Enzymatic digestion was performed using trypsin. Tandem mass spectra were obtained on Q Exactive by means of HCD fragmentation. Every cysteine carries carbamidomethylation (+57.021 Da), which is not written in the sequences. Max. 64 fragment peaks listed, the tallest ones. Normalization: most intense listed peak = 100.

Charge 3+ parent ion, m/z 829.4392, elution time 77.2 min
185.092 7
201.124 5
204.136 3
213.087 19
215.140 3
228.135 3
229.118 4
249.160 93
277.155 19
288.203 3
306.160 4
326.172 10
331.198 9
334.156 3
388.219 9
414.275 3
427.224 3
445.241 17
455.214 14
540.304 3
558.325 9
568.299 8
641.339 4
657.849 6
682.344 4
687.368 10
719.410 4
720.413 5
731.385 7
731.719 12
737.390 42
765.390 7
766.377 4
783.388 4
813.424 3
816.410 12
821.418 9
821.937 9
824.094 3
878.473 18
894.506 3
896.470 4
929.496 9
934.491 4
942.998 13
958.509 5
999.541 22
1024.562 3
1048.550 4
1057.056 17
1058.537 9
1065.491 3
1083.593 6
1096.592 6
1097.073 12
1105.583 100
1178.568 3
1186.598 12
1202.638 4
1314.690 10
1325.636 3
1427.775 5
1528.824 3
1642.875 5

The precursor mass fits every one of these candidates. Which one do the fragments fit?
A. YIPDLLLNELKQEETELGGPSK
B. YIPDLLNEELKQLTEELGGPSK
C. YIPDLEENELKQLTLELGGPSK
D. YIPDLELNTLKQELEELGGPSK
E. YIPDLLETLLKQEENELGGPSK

Answer: D
Matches (b and y ions) = 10 for A, 12 for B, 11 for C, 21 for D and 12 for E.

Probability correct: 0.99
Assignments: 331.198 y3, 388.219 y4, 445.241 y5, 558.325 y6, 687.368 y7, 816.410 y8, 929.496 y9, 1058.537 y10, 1186.598 y11, 1314.690 y12, 657.849 y12++, 1427.775 y13, 1528.824 y14, 1642.875 y15, 821.937 y15++, 878.473 y16++, 942.998 y17++, 999.541 y18++, 1057.056 y19++, 1105.583 y20++, 737.390 y20+++, 277.155 b2, 813.424 y15-NH3++, 934.491 y17-NH3++, 1048.550 y19-NH3++, 1097.073 y20-NH3++, 249.160 a2, 185.092 PS internal, 201.124 DL-CO internal, 213.087 PD internal, 215.140 TL internal, 228.135 LN internal, 229.118 DL internal, 326.172 IPD internal, 455.214 PDLE internal, 568.299 PDLEL internal, 682.344 PDLELN internal